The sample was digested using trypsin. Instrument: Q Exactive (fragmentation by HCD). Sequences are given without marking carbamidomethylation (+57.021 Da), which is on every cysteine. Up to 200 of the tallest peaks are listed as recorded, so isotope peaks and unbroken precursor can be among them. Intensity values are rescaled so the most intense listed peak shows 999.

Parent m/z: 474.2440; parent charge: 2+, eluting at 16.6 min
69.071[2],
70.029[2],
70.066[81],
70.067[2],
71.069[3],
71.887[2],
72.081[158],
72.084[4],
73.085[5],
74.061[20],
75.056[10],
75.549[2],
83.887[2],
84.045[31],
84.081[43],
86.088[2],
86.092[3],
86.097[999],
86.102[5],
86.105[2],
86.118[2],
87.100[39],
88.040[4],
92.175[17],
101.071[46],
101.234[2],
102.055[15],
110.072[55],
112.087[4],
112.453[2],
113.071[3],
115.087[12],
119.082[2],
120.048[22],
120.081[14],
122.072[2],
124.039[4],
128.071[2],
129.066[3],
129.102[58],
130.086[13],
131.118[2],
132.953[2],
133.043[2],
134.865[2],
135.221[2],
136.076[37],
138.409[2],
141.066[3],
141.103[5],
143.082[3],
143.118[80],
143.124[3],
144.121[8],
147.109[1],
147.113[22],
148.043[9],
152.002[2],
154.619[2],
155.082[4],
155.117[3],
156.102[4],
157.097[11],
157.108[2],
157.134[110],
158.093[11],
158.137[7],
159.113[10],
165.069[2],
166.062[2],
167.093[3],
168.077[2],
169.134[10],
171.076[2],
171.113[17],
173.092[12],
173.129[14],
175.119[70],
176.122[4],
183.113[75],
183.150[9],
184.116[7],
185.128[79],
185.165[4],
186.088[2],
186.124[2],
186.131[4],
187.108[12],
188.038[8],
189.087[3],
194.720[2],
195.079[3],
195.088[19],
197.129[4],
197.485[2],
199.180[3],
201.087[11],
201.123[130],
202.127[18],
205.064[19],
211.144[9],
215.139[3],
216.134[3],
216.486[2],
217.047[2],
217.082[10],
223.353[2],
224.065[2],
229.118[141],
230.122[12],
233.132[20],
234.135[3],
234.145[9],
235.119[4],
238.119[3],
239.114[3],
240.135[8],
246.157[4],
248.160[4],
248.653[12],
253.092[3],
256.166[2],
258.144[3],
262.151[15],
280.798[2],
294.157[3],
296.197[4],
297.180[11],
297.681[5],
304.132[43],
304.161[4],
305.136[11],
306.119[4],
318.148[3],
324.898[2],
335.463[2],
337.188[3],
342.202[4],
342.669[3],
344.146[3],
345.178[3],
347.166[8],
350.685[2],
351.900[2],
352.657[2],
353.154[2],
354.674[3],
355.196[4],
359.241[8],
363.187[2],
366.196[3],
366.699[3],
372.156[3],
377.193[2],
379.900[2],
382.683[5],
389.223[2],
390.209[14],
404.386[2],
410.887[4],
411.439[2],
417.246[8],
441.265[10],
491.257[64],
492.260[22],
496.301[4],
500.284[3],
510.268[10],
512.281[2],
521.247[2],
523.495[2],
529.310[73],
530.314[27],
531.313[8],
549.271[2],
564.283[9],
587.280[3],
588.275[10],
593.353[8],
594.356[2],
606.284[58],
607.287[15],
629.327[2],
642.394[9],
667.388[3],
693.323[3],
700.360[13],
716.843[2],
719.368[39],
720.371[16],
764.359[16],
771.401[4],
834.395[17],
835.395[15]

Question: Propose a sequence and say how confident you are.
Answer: LDLDTQSR (99%)

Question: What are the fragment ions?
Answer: 74.061 immonium T, 84.045 immonium Q-NH3, 86.097 immonium L/I, 88.040 immonium D, 101.071 immonium Q, 112.087 immonium R-NH3, 157.108 y1-H2O, 158.093 y1-NH3, 175.119 y1, 176.122 y1 iso1, 189.087 DT-CO internal, 201.123 a2, 202.127 a2 iso1, 217.082 DT internal, 229.118 b2, 230.122 b2 iso1, 262.151 y2, 342.202 b3, 344.146 DLD internal, 390.209 y3, 491.257 y4, 492.260 y4 iso1, 588.275 y5-H2O, 606.284 y5, 607.287 y5 iso1, 719.368 y6, 720.371 y6 iso1, 834.395 y7
Probable second peptide in the scan: LAAEM(ox)LER (2+), giving 185.128 b2, 256.166 b3, 304.161 y2, 417.246 y3, 564.283 y4, 693.323 y5, 764.359 y6, 835.395 y7